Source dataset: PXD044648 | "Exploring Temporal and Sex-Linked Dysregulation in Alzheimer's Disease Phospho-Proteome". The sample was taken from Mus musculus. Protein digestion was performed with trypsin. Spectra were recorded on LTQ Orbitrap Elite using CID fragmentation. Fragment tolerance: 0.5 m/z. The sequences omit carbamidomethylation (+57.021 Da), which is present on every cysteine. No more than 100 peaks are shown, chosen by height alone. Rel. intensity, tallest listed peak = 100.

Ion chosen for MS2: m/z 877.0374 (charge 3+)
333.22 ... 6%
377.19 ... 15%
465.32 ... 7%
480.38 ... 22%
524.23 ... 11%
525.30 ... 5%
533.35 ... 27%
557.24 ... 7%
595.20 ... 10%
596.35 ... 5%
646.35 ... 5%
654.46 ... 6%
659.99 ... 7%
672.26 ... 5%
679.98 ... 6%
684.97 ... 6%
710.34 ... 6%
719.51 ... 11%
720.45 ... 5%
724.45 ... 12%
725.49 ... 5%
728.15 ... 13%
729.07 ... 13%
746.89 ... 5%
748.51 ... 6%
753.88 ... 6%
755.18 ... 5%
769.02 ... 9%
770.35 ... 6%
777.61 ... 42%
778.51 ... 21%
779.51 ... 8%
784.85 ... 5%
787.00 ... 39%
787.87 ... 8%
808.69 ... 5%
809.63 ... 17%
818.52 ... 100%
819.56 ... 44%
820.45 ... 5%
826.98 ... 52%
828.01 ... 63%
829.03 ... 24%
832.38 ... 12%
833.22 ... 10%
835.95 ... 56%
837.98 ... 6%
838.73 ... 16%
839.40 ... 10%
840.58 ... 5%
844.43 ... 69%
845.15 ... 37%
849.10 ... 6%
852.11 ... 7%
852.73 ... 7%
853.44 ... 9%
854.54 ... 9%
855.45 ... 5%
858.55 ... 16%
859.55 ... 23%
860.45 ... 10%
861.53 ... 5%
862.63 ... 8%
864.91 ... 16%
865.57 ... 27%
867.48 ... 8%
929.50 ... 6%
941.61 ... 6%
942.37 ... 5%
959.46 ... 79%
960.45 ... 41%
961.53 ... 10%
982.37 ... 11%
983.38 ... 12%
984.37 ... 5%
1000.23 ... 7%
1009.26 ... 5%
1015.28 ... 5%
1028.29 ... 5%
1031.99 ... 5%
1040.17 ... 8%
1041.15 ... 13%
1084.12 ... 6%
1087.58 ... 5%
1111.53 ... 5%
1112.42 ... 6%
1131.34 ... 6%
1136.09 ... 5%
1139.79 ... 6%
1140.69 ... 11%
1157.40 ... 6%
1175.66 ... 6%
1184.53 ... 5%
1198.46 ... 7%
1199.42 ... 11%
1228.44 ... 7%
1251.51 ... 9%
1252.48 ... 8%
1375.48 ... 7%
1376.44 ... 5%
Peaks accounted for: y3+ +ASR at 333.22 | y5+ +SI at 533.35 | y6+ +I at 646.35 | y8+ +DT at 862.63 | y9+ +P at 959.46 | y9++ at 480.38 | y10+ +Q at 1087.58 | y13++ +GSS at 659.99 | b5+ at 557.24 | b6+ +D at 672.26 | b13++ at 684.97 | b14++ +S at 728.15 | b16++ +SQ at 835.95 | b23++ at 1184.53 | b14-H2O++ at 719.51 | b16-H3PO4++ at 787.00 | b16-H2O++ at 826.98 | b20-H3PO4++ at 1000.23 | b19-H2O++ or a9+ at 983.38 | y9+ iso1 at 960.45
ID: RDGVEDGDS(ph)QGDGSSQPDTISIASR
Assignment confidence: leaning
Competing matches: RDGVEDGDSQGDGS(ph)SQPDTISIASR - doubtful; RDGVEDGDSQGDGSS(ph)QPDTISIASR - doubtful
Taxon: Mus musculus